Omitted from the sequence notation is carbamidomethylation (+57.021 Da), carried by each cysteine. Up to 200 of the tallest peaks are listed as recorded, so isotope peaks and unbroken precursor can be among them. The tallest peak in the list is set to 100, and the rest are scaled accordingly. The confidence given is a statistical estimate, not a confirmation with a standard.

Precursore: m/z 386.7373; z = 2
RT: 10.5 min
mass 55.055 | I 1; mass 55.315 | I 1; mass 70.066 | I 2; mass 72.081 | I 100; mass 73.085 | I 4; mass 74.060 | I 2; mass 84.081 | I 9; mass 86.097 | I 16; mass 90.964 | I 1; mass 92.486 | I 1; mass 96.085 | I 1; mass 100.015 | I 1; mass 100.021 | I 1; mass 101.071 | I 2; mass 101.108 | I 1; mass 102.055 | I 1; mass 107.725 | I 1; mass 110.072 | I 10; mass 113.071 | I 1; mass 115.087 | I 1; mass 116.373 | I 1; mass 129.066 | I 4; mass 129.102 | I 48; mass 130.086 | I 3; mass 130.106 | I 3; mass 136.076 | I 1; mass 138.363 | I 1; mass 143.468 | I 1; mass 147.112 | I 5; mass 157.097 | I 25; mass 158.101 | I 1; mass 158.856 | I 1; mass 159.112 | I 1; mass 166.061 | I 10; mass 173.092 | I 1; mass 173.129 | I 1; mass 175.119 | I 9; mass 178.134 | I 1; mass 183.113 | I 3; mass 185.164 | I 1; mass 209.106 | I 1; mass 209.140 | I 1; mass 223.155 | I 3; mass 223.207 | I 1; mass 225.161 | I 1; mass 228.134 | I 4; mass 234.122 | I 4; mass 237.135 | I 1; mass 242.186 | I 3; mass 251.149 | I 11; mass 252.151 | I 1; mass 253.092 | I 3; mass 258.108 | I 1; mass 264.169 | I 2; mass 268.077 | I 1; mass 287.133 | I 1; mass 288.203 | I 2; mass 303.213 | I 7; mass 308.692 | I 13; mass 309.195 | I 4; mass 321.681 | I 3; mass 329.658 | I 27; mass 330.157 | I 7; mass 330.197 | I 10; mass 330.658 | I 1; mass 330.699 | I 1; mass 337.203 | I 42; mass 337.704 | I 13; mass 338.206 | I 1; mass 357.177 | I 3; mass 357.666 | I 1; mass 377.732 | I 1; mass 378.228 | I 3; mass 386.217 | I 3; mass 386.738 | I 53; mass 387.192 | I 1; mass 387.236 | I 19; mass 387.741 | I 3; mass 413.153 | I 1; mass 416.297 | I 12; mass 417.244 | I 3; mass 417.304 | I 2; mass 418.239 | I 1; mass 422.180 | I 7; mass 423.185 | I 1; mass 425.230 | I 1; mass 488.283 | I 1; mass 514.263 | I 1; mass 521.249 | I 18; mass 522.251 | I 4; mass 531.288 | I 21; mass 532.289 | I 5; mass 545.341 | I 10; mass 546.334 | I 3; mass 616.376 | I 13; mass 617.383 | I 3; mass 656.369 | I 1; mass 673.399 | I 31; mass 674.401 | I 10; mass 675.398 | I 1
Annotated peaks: 72.081 immonium V, 73.085 immonium V isotope, 84.081 immonium K-NH3, 86.097 immonium L/I, 101.071 GA-CO internal, 101.108 immonium K, 102.055 immonium E, 129.066 GA internal, 129.102 a2, 130.086 y1-NH3, 130.106 a2 isotope, 147.112 y1, 157.097 b2, 158.101 b2 isotope, 228.134 b3, 258.108 GAE internal, 264.169 y4-H2O++, 303.213 y2, 308.692 y5++, 309.195 y5++ isotope, 337.203 y6++, 337.704 y6++ isotope, 338.206 y6++ 2nd isotope, 357.177 b4, 377.732 p-H2O++, 378.228 p-NH3++, 386.738 p++, 387.236 p++ isotope, 387.741 p++ 2nd isotope, 416.297 y3, 417.304 y3 isotope, 545.341 y4, 616.376 y5, 617.383 y5 isotope, 656.369 y6-NH3, 673.399 y6, 674.401 y6 isotope, 675.398 y6 2nd isotope
Best hit: VGAELRK
Confidence: 0.99
Elemental formula: C33H61N11O10; Theoretical neutral mass: 771.4603 Da; Error: -0.3 ppm; Intensity explained: 70%; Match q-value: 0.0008; Precursor neutral mass: 771.460 Da; Residues the ladder does not order: none

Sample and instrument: Digestion protease: trypsin.